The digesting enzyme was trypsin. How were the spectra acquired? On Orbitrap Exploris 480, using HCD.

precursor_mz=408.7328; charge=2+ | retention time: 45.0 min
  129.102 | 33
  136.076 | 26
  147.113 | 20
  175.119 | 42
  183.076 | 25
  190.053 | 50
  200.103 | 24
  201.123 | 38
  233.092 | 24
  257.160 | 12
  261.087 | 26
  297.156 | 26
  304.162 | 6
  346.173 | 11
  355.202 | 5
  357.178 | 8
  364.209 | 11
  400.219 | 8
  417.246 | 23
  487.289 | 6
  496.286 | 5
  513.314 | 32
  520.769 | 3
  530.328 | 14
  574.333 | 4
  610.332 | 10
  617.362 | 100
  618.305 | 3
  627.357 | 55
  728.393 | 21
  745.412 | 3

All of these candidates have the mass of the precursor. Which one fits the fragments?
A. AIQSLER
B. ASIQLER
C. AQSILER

C, peptide AQSILER.

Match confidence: 99%
Annotated peaks: 175.119 = y1, 183.076 = b2-NH3, 200.103 = b2, 201.123 = int(SI), 304.162 = y2, 364.209 = y6-H2O++, 400.219 = b4, 417.246 = y3, 530.328 = y4, 617.362 = y5, 728.393 = y6-NH3